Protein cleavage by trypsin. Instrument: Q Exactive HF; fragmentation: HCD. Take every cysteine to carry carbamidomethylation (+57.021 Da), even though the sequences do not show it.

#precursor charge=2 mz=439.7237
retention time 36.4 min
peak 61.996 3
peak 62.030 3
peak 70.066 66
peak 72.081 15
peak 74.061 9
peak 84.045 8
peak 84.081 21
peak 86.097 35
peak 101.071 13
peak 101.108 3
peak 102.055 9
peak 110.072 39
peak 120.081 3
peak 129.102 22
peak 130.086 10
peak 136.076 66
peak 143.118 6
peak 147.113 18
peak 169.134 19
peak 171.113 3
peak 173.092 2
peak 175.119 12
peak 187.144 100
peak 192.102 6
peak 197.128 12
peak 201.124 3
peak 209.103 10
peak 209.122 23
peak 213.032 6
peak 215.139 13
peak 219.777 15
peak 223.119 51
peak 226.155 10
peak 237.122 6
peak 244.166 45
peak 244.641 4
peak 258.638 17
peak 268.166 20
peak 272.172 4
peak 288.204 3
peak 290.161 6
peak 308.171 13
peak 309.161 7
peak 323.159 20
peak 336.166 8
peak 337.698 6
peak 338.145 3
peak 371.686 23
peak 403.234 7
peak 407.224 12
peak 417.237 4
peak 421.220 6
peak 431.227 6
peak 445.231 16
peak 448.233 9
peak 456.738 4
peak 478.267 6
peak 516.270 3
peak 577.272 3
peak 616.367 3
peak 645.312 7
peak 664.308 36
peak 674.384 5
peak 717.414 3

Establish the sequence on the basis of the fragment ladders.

The precursor ion at m/z 439.7237 carries charge 2+, so its neutral mass is 877.433 Da.

The y series goes from the C-terminus, and its starting value is water plus a proton (19.018):
y1 175.119: +156.101 = R
y2 288.204: +113.085 = L/I
y3 448.233: +160.029 = C(+57.02)
y4 577.272: +129.039 = E
y5 664.308: +87.036 = S
Going from the last y ion to the whole peptide (MH+): 214.13 = a gap that fits L/I + T (order open)

Result: {214.13}SECLR, incomplete where a mass is shown. L is written for L/I.

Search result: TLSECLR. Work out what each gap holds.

- TL: calculated 214.132, observed 214.13
The whole peptide comes to 877.433 Da, against 877.433 measured.

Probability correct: 99%
Explained peaks: y1 (175.12), y2 (288.20), y3 (448.23), y4 (577.27), y5 (664.31), b2 (215.14), b2-H2O (197.13), a1 (74.06), a2 (187.14), Imm-E-H2O (84.05), Imm-L/I (86.10), Imm-E (102.06)